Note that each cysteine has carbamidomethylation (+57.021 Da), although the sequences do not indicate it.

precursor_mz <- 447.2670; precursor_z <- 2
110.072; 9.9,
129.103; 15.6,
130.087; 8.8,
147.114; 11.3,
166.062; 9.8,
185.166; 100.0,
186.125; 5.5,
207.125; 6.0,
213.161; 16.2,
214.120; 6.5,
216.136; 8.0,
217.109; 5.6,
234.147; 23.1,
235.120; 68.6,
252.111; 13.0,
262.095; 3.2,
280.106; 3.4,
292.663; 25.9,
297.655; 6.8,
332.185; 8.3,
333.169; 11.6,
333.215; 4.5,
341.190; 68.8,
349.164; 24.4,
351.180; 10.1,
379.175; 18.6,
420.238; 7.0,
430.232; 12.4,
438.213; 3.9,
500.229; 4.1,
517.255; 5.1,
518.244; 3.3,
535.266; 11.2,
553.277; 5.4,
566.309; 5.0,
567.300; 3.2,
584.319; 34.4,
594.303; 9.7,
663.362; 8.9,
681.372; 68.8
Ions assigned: {"147.114": "y1 +K", "234.147": "y2 +S", "333.215": "y3 +V", "584.319": "y5 +HN", "292.663": "y5(2+)", "681.372": "y6 +P", "341.190": "y6(2+)", "213.161": "b2 +IV", "129.103": "y1-H2O", "130.087": "y1-NH3", "216.136": "y2-H2O", "430.232": "y4-NH3", "566.309": "y5-H2O", "663.362": "y6-H2O", "332.185": "y6-H2O(2+)", "185.166": "a2", "186.125": "internal NV-CO", "207.125": "internal PH-CO", "214.120": "internal NV", "235.120": "internal PH", "252.111": "internal HN", "349.164": "internal PHN", "351.180": "internal HNV", "438.213": "internal HNVS", "535.266": "internal PHNVS", "110.072": "H immonium"}
Possible identities: {"IVPHNVSK": 0.99}
Modifications: none
Chemical formula: C40H68N12O11
Mass error: +7.2 ppm
Source protein: Enhancer of mRNA-decapping protein 3 (EDC3, Q96F86)
Residues: 262-269
Species: Homo sapiens

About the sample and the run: This sample is of Homo sapiens origin. Fragmentation was carried out by HCD.